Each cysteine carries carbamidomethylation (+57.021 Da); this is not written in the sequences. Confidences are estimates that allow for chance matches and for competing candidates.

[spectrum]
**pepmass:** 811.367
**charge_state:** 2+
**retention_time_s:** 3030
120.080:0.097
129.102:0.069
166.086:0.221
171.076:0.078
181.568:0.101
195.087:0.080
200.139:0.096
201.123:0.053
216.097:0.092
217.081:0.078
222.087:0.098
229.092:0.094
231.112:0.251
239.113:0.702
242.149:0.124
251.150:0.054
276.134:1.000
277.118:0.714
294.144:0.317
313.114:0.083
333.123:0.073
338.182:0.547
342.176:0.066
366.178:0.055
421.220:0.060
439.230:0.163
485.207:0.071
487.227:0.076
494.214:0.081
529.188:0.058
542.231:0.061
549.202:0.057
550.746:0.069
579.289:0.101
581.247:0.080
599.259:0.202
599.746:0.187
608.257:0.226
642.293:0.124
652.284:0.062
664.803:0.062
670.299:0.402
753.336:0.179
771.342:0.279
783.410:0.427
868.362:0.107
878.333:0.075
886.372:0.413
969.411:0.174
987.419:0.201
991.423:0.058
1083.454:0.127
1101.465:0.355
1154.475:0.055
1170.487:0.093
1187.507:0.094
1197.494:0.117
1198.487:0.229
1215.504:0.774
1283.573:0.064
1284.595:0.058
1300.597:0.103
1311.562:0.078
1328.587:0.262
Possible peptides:
* THVTCATDTNNIQF: very high
Modifications: only the fixed ones | Chemical formula: C67H104N20O25S | Matched intensity: 80% | Cleavages seen: 12 of 13 | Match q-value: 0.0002 | Protein: Isoform Alpha-2 of Guanine nucleotide-binding protein G(o) subunit alpha (GNAO1, P09471-2) | Protein positions: 321-334 | Neutral mass: 1620.719 Da | Stretches of unproven order: T1-H2
Ion assignments:
imm F: 120.080
y1: 166.086
internal VT: 201.123
internal TN: 216.097
internal TD: 217.081
internal NN: 229.092
b2: 239.113
internal IQ: 242.149
y2-H2O: 276.134
y2-NH3: 277.118
y2: 294.144
internal TCA: 333.123
b3: 338.182
internal NNI: 342.176
b4-H2O: 421.220
b4: 439.230
b9-H2O++: 485.207
b9++: 494.214
b10-H2O++: 542.231
b5-H2O: 581.247
b5: 599.259
b11-NH3++: 599.746
b11++: 608.257
b6-H2O: 652.284
b12++: 664.803
b6: 670.299
b7-H2O: 753.336
b7: 771.342
b8-H2O: 868.362
b8: 886.372
b9-H2O: 969.411
b9: 987.419
b10-H2O: 1083.454
b10: 1101.465
a11: 1187.507
b11-H2O: 1197.494
b11-NH3: 1198.487
b11: 1215.504
a12: 1300.597
b12-NH3: 1311.562
b12: 1328.587

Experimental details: The sample was sourced from Homo sapiens. Sarkosyl-insoluble, pronase-treated TDP-43 filaments dissolved in HFIP, reduced, alkylated, chymotrypsin-digested, STAGE-tip fractionated; nanoLC C18 (HSS T3) on Orbitrap Eclipse, DDA HCD MS2. The enzyme used for digestion was chymotrypsin. Recorded with HCD fragmentation (instrument: Orbitrap Eclipse).